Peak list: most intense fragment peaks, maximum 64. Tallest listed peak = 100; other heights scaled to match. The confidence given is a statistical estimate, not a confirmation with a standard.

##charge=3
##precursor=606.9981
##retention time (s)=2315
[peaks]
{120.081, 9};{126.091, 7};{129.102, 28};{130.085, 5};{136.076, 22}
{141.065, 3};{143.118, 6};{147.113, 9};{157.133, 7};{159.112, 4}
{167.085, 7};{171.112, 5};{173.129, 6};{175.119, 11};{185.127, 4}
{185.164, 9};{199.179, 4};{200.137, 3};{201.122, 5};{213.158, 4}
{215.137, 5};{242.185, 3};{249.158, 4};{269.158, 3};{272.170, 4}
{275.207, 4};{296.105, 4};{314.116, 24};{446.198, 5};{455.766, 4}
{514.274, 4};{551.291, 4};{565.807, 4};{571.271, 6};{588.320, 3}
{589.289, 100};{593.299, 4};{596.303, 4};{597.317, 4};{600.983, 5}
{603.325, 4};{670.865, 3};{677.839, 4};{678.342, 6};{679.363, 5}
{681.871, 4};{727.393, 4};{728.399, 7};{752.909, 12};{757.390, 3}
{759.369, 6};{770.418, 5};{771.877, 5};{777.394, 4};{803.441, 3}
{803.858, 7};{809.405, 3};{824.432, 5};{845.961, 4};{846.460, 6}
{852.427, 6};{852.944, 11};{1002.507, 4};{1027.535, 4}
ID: GASVFQVKLGNQNVETK
Chance of being right: 90%
Mods: none | Chemical formula: C79H131N23O26 | Calculated monoisotopic mass: 1817.9636 Da | Matched intensity: 21% | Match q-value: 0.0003 | From protein: m-AAA protease-interacting protein 1, mitochondrial (MAIP1, Q8WWC4) | Species: Homo sapiens
Annotation:
120.081  Imm-F
129.102  y1-H2O
130.085  y1-NH3
147.113  y1
565.807  y10++
600.983  prec-H2O+++
670.865  y12-NH3++
679.363  y12++
752.909  y13++
777.394  b15-H2O++
845.961  y15++
846.460  y15++ isotope
1002.507  y9

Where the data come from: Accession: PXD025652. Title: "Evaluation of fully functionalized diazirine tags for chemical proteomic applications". Material from Homo sapiens was analysed. Digest: trypsin. Fragmentation was carried out by HCD, with Orbitrap Fusion Lumos as the instrument.